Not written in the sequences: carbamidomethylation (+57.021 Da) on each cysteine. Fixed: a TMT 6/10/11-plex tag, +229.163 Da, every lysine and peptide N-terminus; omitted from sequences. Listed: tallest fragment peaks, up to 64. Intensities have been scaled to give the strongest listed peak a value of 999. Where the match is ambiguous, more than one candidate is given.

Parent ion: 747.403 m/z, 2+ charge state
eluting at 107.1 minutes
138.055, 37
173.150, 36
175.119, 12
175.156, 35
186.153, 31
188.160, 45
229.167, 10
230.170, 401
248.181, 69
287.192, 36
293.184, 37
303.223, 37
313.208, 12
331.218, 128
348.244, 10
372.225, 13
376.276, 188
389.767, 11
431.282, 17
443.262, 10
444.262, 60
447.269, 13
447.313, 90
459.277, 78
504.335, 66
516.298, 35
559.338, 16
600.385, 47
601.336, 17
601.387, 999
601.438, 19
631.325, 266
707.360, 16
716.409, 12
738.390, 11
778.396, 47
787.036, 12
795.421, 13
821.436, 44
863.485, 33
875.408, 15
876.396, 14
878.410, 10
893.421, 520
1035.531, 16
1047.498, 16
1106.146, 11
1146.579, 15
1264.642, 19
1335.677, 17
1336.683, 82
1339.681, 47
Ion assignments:
y1 +K: 376.276
y2 +A: 447.313
y3 +G: 504.335
y4 +P: 601.387
y5 +D: 716.409
y6 +F: 863.485
y8 +GD: 1035.531
b1 +T: 331.218
b2 +Q: 459.277
b3 +G: 516.298
b4 +D: 631.325
b5 +F: 778.396
b6 +D: 893.421
b8 +PG: 1047.498
b6-H2O: 875.408
b6-NH3: 876.396
a1: 303.223
a2: 431.282
cleaved tag: 230.170
Top candidate: TQGDFDPGAK
Conf.: very strong, 99%
Monoisotopic mass: 1492.7928 Da
Matched intensity: 77%
Cleavages seen: 9 of 9
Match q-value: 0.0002
Source protein: Angiotensin-converting enzyme (ACE, P12821)
Residues: 1107-1116
Protein's organism: Homo sapiens
Measured neutral mass: 1492.791 Da
Order not shown by the fragments: none

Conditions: Biological source: Homo sapiens. The sample: material: lung tissue; clinical group: never-smoker lung adenocarcinoma without EGFR or ALK alteration; extract: tryptic peptides, high-pH reversed-phase fraction, global proteome; fraction: 4. The peptides come from proteins digested with trypsin. Instrument: Q Exactive (fragmentation by HCD).